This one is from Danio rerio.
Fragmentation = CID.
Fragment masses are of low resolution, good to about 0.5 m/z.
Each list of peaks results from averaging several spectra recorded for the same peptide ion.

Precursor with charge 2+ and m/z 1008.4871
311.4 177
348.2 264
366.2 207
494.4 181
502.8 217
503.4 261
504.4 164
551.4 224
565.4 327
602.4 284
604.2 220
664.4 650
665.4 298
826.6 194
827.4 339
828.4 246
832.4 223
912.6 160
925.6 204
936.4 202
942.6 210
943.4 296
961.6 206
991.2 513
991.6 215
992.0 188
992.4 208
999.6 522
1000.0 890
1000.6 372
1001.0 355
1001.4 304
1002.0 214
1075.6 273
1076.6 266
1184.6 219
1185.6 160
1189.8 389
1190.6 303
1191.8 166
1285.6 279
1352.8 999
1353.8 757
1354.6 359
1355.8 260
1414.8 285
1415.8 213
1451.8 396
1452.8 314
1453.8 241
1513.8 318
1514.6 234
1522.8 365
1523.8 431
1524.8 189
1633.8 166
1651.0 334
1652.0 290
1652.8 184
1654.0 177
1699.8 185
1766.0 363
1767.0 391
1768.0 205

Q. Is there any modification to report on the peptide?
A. Modifications to report: none.

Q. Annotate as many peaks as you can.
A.
m/z 503.4: y5
m/z 602.4: y6
m/z 832.4: y8
m/z 961.6: y9
m/z 1075.6: y10
m/z 1189.8: y11
m/z 1352.8: y12
m/z 1451.8: y13
m/z 1522.8: y14
m/z 1651.0: y16
m/z 1766.0: y17
m/z 366.2: b3
m/z 494.4: b5
m/z 565.4: b6
m/z 664.4: b7
m/z 827.4: b8
m/z 1184.6: b11
m/z 1285.6: b12
m/z 1414.8: b13
m/z 1513.8: b14
m/z 1699.8: b16
m/z 1633.8: y16-NH3
m/z 348.2: b3-H2O
m/z 999.6: precursor-H2O^2
m/z 665.4: b7 M+1
m/z 1185.6: b11 M+1
m/z 1353.8: y12 M+1
m/z 1415.8: b13 M+1
m/z 1452.8: y13 M+1
m/z 1523.8: y14 M+1
m/z 1652.0: y16 M+1
m/z 1767.0: y17 M+1

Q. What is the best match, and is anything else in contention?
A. HIDGAAVYNNETEVGEGIK
Match confidence: 0.99

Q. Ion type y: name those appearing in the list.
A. y5, y6, y8, y9, y10, y11, y12, y13, y14, y16 and y17.

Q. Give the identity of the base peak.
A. mz=1352.8; ion=y12; description=the last 12 residues (YNNETEVGEGIK), charge 1+

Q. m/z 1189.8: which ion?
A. The peak at m/z 1189.8 is assigned to y11, which represents the last 11 residues (NNETEVGEGIK), charge 1+.